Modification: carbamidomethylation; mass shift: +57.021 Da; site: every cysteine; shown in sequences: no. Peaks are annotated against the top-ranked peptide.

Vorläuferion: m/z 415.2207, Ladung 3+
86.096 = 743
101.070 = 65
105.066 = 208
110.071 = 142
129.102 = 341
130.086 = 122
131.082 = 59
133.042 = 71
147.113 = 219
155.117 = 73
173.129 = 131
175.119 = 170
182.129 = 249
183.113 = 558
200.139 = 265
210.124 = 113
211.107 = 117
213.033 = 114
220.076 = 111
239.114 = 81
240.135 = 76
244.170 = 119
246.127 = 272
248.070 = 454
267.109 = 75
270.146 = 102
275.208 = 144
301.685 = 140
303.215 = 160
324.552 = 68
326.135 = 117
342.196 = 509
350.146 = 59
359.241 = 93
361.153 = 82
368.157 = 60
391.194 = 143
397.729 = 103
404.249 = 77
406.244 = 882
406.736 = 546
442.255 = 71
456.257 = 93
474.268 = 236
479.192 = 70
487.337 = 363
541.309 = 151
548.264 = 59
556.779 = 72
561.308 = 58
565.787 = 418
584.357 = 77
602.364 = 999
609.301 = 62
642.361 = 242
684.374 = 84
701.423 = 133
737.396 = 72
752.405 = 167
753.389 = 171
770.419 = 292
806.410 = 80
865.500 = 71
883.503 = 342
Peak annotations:
86.096	imm L/I
101.070	imm Q
110.071	imm H
129.102	y1-H2O
130.086	y1-NH3
133.042	imm C(cam)
147.113	y1
173.129	a2
183.113	b2-H2O
275.208	y2
350.146	THE-H2O internal
361.153	b3
368.157	THE internal
404.249	y3
442.255	y7++
541.309	y4
556.779	y9-H2O++
565.787	y9++
642.361	y5
752.405	y6-H2O
753.389	y6-NH3
770.419	y6
865.500	y7-H2O
883.503	y7
Peptide matches:
  ISCIQTHEKK (confidence 0.99)
PTMs: only the fixed ones
Explained intensity: 38%
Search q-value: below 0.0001
Order not fixed by the main ion series: S2-C3

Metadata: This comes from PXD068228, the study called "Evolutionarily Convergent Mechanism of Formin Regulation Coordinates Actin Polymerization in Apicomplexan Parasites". Sample source (organism): Toxoplasma gondii ME49. Sample details: strain: ME49; extract: in-gel tryptic digest. The peptides come from proteins digested with trypsin. Run on Orbitrap Eclipse.